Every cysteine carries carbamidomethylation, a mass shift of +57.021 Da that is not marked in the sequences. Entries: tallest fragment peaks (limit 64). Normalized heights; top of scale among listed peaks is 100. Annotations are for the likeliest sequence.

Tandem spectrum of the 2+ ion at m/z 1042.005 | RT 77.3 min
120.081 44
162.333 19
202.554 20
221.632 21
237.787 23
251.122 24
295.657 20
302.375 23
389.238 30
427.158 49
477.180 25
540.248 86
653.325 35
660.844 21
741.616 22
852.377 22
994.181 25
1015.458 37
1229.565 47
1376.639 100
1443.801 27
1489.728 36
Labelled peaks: 1015.458 (y8), 1376.639 (y11 +FTL), 1489.728 (y12 +I), 477.180 (b4-H2O), 251.122 (a2), 120.081 (imm F)
Rank 1: FMDTVIFTLYNYASNQR
Chance of being right: 60%
Precursor neutral mass: 2081.995 Da

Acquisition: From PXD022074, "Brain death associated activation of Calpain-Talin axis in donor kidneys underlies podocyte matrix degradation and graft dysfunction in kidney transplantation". The origin of the sample is Homo sapiens. Experimental condition: run type: fraction series; material: kidney cortex biopsy, pooled; fraction: gel slice 05. Proteolytic enzyme: trypsin. Instrument = Q Exactive HF.